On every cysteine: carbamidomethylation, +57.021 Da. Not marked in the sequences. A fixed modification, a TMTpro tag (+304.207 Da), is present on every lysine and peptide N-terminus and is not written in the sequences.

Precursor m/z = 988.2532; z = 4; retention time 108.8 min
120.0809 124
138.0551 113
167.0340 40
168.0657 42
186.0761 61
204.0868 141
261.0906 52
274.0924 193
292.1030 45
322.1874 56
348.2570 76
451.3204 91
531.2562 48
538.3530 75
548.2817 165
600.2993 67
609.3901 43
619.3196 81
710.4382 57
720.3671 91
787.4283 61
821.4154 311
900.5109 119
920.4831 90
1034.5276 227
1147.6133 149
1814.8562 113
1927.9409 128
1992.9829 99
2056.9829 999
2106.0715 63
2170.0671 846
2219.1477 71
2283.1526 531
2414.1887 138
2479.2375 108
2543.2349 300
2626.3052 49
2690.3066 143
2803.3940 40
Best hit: ENM[+15.9949]AYTVEGIRDDIEILMEFLLNVTTAPEFR (0.99)
Matched intensity: 80%; Cleavages seen: 16 of 30; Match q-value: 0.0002; Taxon: Rattus norvegicus
Assigned peaks:
  322.1874 y2
  548.2817 y4
  619.3196 y5
  720.3671 y6
  821.4154 y7
  920.4831 y8
  1034.5276 y9
  1147.6133 y10
  1814.8562 b13
  1927.9409 b14
  2056.9829 b15
  2170.0671 b16
  2283.1526 b17
  2414.1887 b18
  2543.2349 b19
  2690.3066 b20
  2803.3940 b21
  531.2562 y4-NH3
  1992.9829 b15-CH4SO
  2106.0715 b16-CH4SO
  2219.1477 b17-CH4SO
  2479.2375 b19-CH4SO
  2626.3052 b20-CH4SO
  261.0906 int. ME
  120.0809 F immonium

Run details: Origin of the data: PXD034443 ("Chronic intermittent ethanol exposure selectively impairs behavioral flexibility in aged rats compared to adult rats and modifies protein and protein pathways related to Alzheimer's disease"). Organism(s): Rattus norvegicus. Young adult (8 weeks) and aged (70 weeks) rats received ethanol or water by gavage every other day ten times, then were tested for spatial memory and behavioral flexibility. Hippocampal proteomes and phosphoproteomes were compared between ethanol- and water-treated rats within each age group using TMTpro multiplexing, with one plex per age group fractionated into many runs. Experimental condition: material: hippocampus; time: young adult (8 weeks old at start); tmt mix: ethanol gavage and water gavage rats; fraction: 11. Digestion of the proteins employed trypsin. Spectrometer: Q Exactive HF.